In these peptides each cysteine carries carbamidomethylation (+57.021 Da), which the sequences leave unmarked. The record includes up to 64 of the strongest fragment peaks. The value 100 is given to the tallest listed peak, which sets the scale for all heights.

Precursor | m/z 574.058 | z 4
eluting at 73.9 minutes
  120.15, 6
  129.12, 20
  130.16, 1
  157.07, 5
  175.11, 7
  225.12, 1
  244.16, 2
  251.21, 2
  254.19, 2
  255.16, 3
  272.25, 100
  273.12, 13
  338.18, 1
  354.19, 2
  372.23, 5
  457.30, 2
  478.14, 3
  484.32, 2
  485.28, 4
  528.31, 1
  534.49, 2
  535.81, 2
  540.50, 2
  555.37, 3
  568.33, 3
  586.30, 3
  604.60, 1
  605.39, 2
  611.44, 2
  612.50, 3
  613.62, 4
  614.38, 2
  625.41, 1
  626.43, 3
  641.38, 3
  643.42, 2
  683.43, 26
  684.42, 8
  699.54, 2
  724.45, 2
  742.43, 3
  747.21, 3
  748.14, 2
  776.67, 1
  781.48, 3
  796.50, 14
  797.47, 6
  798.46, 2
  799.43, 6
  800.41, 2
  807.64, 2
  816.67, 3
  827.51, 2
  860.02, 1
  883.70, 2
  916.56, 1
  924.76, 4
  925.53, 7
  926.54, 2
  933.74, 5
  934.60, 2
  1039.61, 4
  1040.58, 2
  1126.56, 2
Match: GVFSHLTGPSNELGAALVRDPR
Estimated confidence: 0.90
Mods: none
Elemental formula: C100H161N31O31
Theoretical neutral mass: 2292.1975 Da
Share of listed intensity explained: 49%
Matched peaks: 120.15 [immonium F], 129.12 [a2], 157.07 [b2], 175.11 [y1], 254.19 [y2-H2O], 255.16 [y2-NH3], 272.25 [y2], 534.49 [y10^2], 641.38 [b6], 724.45 [b7-H2O], 742.43 [b7], 781.48 [b8-H2O], 799.43 [b8], 800.41 [b8 13C]

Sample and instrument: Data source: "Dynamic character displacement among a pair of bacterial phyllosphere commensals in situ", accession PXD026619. Species listed for the study: Rhizobium sp. Leaf68 and Sphingomonas sp. Leaf257. Cell pellets lysed in urea with sonication, reduced, alkylated, trypsin digested, C18 desalted; analysed by nanoUPLC on Orbitrap Fusion Tribrid, 3% ACN/0.1% FA resolubilization. Proteins were digested with trypsin. These are HCD spectra acquired on Orbitrap Fusion. Fragment masses are of low resolution, good to about 0.5 m/z.